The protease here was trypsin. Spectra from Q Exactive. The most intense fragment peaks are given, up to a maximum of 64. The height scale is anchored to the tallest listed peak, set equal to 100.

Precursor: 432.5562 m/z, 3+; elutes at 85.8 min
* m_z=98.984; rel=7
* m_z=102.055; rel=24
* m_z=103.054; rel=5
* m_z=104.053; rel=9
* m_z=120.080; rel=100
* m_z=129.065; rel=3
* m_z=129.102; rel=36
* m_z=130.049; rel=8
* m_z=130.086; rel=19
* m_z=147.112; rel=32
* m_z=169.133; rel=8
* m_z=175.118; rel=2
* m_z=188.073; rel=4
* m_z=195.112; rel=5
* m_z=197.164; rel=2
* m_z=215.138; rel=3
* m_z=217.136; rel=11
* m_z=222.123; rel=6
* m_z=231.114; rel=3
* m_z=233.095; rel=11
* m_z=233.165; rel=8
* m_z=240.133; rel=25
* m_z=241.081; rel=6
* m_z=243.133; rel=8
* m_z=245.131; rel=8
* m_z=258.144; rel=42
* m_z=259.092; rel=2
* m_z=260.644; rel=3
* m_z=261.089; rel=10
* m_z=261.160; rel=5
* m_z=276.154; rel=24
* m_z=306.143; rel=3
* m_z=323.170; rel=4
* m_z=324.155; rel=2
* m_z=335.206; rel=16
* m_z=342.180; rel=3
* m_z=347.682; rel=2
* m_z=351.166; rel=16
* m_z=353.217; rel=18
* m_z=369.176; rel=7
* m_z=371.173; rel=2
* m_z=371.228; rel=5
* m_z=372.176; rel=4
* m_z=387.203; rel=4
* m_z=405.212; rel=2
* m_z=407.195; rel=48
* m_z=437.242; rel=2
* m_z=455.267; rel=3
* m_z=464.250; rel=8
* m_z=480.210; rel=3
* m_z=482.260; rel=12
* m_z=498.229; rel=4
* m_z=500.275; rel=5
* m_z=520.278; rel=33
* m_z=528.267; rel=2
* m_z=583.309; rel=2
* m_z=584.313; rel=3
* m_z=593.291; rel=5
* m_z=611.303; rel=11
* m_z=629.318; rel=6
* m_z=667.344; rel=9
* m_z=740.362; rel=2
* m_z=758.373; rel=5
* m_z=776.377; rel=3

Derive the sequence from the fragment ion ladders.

At charge 3+, a precursor m/z of 432.5562 gives a neutral mass of 1294.647 Da.

y ladder, read from the C-terminal end, beginning with water plus a proton (19.018):
y1 147.112: +128.094 = K
y2 276.154: +129.042 = E
y3 407.195: +131.041 = M
y4 520.278: +113.083 = L/I
y5 667.344: +147.066 = F
Whole peptide (MH+) minus the last y ion: 628.31 = an unread stretch

The b series is read from the N-terminus and starts from a proton (1.007):
b2 258.144: +257.137 = a gap that may be E + K, or R + T (this step gives no order)
b3 371.228: +113.084 = L/I
b4 500.275: +129.047 = E
b5 629.318: +129.043 = E
b6 776.377: +147.059 = F

Result: {257.137}LEEFLMEK, incomplete where a mass is shown. L = Leu or Ile.

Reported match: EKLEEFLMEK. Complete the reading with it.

Gap 257.137 -> EK (257.138)
Whole peptide: calculated 1294.648 Da, measured 1294.647.

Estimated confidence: 0.99
Peaks accounted for:
102.06,a1
104.05,immonium M
120.08,immonium F
129.10,y1-H2O
130.09,y1-NH3
147.11,y1
215.14,internal LE-CO
217.14,internal LM-CO
233.10,internal ME-CO
233.17,internal FL-CO
240.13,b2-H2O
241.08,internal EE-H2O
243.13,internal LE
245.13,internal LM
258.14,b2
259.09,internal EE
260.64,y4++
261.09,internal ME
261.16,internal FL
276.15,y2
353.22,b3-H2O
371.23,b3
372.18,internal LEE
407.20,y3
482.26,b4-H2O
500.28,b4
520.28,y4
611.30,b5-H2O
629.32,b5
667.34,y5
758.37,b6-H2O
776.38,b6